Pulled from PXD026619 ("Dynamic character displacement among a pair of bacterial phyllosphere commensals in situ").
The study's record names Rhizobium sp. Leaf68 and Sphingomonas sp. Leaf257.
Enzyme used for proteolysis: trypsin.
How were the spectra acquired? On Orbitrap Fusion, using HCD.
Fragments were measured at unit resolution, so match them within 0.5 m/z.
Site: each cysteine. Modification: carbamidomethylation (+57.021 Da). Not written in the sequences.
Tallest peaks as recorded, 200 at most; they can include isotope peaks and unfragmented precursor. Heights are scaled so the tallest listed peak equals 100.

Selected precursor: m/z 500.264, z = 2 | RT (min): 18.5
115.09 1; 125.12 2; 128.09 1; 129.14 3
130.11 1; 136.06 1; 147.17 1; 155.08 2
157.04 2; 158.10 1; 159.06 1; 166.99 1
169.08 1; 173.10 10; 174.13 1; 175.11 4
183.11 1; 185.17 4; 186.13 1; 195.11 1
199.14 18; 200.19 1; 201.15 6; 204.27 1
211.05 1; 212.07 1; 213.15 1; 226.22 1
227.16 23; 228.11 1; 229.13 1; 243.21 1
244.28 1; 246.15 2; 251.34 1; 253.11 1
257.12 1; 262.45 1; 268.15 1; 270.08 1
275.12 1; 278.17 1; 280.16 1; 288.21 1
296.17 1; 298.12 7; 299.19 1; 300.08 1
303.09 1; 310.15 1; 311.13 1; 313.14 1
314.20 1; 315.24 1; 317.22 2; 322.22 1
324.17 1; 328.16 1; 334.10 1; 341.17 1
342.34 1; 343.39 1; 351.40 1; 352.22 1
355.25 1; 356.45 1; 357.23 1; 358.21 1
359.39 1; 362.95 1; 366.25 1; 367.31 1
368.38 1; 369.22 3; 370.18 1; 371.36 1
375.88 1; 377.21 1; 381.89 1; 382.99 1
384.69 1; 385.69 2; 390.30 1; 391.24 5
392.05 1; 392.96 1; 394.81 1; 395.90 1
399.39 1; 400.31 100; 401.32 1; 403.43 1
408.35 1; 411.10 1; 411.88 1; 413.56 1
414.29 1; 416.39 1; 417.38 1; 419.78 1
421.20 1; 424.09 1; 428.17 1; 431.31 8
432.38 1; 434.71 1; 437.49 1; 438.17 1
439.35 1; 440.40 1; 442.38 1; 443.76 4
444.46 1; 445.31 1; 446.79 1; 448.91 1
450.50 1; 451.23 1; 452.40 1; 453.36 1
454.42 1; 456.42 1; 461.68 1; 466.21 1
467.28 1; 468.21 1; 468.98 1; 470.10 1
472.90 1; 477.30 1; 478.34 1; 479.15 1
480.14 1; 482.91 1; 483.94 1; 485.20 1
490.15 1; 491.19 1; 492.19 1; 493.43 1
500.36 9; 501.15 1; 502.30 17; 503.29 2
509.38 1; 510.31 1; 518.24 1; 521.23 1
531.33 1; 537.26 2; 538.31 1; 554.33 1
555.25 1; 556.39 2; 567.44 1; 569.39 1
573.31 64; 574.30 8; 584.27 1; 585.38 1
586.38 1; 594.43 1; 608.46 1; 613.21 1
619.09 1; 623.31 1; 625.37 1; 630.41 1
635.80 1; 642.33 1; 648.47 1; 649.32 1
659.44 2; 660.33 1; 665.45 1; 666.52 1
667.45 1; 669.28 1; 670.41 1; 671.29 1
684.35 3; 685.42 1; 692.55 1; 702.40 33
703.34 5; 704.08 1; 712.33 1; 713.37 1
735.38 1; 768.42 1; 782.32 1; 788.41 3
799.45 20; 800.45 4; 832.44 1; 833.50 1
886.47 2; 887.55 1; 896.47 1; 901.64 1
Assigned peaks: 175.11 is y1 +R, 317.22 is y3 +AA, 431.31 is y4 +N, 502.30 is y5 +A, 573.31 is y6 +A, 702.40 is y7 +E, 799.45 is y8 +P, 400.31 is y8²⁺, 443.76 is y9²⁺ +S, 201.15 is b2 +LS, 298.12 is b3 +P, 684.35 is y7-H2O, 391.24 is y8-H2O²⁺, 173.10 is a2, 432.38 is y4 isotope, 503.29 is y5 isotope, 574.30 is y6 isotope, 685.42 is y7-H2O isotope, 703.34 is y7 isotope, 800.45 is y8 isotope
Possible peptides: {"LSPEAANAAR": 0.99}
Formula: C41H70N14O15
Explained intensity: 64%
Bonds covered: 8 of 9
Order not fixed by the main ion series: none